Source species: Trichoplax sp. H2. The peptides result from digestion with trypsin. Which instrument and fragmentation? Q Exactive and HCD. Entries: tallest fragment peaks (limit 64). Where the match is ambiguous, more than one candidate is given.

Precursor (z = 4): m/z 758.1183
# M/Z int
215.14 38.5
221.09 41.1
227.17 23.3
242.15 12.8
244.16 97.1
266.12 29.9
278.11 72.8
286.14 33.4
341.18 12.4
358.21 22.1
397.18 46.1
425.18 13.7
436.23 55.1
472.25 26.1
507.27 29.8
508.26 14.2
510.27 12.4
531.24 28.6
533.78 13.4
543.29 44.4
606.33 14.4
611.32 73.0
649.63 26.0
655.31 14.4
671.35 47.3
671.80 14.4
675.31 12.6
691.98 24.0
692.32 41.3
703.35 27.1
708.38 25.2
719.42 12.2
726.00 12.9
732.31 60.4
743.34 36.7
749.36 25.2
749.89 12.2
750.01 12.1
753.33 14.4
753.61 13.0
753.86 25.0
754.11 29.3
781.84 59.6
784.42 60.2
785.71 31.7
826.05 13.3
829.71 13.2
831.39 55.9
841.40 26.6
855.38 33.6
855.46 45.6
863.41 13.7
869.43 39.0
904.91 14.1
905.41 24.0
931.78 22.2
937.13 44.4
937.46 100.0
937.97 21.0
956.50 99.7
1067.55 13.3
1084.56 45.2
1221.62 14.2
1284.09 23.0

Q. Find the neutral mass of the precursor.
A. Subtract 1.00728 from the m/z and multiply the result by 4: 3028.444 Da.

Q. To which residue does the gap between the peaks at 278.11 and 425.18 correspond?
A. The gap equals 147.07 and corresponds to phenylalanine (F), which has a residue mass of 147.07.

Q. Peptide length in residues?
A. 27 residues in total.

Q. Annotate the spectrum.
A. 221.09 (b2+), 242.15 (IQ internal), 244.16 (y2+), 266.12 (HQ internal), 278.11 (b3+), 341.18 (y3-NH3+), 358.21 (y3+), 397.18 (a4+), 425.18 (b4+), 472.25 (y4+), 531.24 (b9++), 533.78 (y10-H2O++), 543.29 (y5+), 611.32 (y11++), 671.35 (y6+), 675.31 (b6+), 691.98 (b18+++), 692.32 (b18+++ iso1), 732.31 (b13++), 749.36 (b20+++), 753.61 (precursor-H2O++++), 753.86 (precursor-NH3++++), 754.11 (precursor-NH3++++ iso1), 781.84 (b14++), 784.42 (y7+), 785.71 (y21+++), 829.71 (b22+++), 831.39 (y22+++), 855.38 (b15++), 855.46 (y8+), 904.91 (b16++), 905.41 (b16++ iso1), 937.13 (y25+++), 956.50 (y9+), 1067.55 (y10-NH3+), 1084.56 (y10+), 1221.62 (y11+)

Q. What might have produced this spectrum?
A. GYGFIHRDDTGEDVFVHQTAIQANNPK
Match confidence: firm, 99%

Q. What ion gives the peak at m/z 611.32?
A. Ion y11++ is the peak at m/z 611.32: the last 11 residues (HQTAIQANNPK), charge 2+.

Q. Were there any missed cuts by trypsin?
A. The enzyme failed to cut after R7, giving a count of 1.

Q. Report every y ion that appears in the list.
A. y2, y3, y4, y5, y6, y7, y8, y9, y10, y11, y21, y22 and y25.

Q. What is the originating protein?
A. CSD domain-containing protein (TRIADDRAFT_64023, B3RZU4, Trichoplax adhaerens), residues 41 to 67.